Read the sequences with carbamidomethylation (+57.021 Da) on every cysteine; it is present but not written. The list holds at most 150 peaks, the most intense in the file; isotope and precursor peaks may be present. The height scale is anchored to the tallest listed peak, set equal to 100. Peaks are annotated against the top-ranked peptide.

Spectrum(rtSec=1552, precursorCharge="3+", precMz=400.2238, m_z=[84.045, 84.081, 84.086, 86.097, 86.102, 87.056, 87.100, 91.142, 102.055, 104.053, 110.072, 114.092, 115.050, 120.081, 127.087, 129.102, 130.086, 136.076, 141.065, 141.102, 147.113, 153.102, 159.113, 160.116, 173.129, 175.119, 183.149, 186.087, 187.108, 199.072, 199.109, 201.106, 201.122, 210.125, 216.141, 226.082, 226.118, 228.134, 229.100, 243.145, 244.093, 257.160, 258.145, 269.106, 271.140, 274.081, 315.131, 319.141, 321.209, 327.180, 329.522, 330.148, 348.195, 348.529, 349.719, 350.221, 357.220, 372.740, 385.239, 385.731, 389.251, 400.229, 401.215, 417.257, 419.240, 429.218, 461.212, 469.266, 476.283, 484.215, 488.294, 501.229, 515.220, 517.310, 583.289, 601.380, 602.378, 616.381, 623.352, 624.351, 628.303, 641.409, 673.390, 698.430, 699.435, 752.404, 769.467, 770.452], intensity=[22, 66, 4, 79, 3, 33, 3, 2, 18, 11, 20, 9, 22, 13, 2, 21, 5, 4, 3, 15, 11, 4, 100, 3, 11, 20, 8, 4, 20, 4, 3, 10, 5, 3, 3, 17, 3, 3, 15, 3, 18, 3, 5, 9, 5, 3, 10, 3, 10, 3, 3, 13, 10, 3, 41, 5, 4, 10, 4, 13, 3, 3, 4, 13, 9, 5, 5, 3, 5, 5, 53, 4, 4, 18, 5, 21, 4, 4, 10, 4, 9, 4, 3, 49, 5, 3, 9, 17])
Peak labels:
175.119 → y1 +R
417.257 → y2 +K(+114.04)
488.294 → y3 +A
601.380 → y4 +L
698.430 → y5 +P
349.719 → y5^2+
769.467 → y6 +A
385.239 → y6^2+
187.108 → b2 +SV
501.229 → b5 +ENA
159.113 → a2
186.087 → internal-NA
226.082 → internal-EN-18
244.093 → internal-EN
315.131 → internal-ENA
84.045 → immonium E-18
86.097 → immonium L/I
87.056 → immonium N
102.055 → immonium E
87.100 → immonium L/I isotope
160.116 → a2 isotope
350.221 → y5^2+ isotope
602.378 → y4 isotope
699.435 → y5 isotope
Shortlist:
1. SVENAPLAK(+114.04)R 0.99
Modifications: a diglycine remnant of ubiquitin on K9
Chemical formula: C50H87N17O17
Precursor mass error: +2.5 ppm
Matched intensity: 52%
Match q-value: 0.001
Residues the ladder does not order: S1-V2, E3-N4

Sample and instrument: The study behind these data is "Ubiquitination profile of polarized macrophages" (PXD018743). The sample is from Mus musculus. Sample conditions: material: macrophages; treatment: vehicle (PBS); extract: K-ε-GG ubiquitin remnant peptide enrichment. Proteolysis was carried out with trypsin. The fragmentation method was HCD, and the measurements were made on Q Exactive.